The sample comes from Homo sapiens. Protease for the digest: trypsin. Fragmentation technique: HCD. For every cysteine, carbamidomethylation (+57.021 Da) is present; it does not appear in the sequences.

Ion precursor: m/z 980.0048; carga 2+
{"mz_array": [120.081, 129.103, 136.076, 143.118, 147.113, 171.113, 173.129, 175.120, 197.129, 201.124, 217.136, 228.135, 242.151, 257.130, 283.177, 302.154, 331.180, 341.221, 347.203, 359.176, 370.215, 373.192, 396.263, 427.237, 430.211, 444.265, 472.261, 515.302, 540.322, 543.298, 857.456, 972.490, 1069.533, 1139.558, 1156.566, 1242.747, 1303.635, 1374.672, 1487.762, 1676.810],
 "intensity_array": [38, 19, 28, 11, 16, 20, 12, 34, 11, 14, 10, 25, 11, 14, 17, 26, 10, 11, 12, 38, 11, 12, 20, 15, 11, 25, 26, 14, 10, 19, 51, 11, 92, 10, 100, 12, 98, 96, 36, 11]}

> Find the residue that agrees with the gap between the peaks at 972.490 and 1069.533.
Difference 97.043, in line with proline (P) (residue mass 97.053).

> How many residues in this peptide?
Residue count: 18.

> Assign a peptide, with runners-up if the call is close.
IGIGMLAFSPDSYFLATR (confidence 99%)

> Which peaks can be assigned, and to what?
y1+ at 175.120, y3+ at 347.203, y7+ at 857.456, y8+ at 972.490, y9+ at 1069.533, y10+ at 1156.566, y11+ at 1303.635, y12+ at 1374.672, y13+ at 1487.762, b2+ at 171.113, b4+ at 341.221, b5+ at 472.261, a2+ at 143.118, a5+ at 444.265, int. GIG at 228.135, int. IGM at 302.154, int. GIGM at 359.176, int. GMLA at 373.192, immonium F at 120.081, immonium Y at 136.076

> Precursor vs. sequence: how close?
Since the calculated m/z is 980.0059, the error works out to -1.1 ppm.

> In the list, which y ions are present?
y1, y3, y7, y8, y9, y10, y11, y12 and y13.

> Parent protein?
WD repeat-containing protein WRAP73 (WRAP73, Q9P2S5), residues 331 to 348.

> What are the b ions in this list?
b2, b4 and b5.